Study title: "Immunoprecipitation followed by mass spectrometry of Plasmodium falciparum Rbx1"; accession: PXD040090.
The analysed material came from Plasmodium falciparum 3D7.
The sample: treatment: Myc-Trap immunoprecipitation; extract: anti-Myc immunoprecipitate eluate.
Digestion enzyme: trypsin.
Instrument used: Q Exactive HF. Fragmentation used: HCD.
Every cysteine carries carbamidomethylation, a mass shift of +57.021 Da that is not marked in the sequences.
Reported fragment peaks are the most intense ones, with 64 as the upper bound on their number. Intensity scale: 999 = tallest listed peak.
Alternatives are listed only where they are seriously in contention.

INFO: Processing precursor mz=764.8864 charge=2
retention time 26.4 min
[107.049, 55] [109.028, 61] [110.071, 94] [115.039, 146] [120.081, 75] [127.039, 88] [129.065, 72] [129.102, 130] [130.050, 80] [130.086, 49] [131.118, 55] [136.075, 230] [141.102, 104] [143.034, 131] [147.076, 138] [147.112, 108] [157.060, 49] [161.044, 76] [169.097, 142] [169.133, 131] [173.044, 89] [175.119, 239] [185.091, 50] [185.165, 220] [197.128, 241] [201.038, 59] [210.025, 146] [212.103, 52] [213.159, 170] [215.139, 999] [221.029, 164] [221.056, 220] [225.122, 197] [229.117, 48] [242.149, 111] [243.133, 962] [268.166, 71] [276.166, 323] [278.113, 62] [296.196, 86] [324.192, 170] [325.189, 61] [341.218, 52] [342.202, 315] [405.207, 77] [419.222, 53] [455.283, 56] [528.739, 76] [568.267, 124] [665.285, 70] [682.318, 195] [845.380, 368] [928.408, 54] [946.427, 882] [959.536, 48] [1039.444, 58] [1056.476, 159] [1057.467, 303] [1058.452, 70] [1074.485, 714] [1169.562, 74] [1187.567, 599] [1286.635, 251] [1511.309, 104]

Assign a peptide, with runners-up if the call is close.
EIVLQTYNYETR
Estimated probability: 99%

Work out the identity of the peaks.
175.119 y1; 276.166 y2; 405.207 y3; 568.267 y4; 682.318 y5; 845.380 y6; 946.427 y7; 1074.485 y8; 1187.567 y9; 1286.635 y10; 243.133 b2; 342.202 b3; 455.283 b4; 665.285 y5-NH3; 928.408 y7-H2O; 1056.476 y8-H2O; 1057.467 y8-NH3; 528.739 y8-H2O²⁺; 1169.562 y9-H2O; 225.122 b2-H2O; 324.192 b3-H2O; 215.139 a2; 185.165 int(IV-CO); 213.159 int(IV); 242.149 int(LQ); 278.113 int(YN); 341.218 int(VLQ); 136.075 Imm-Y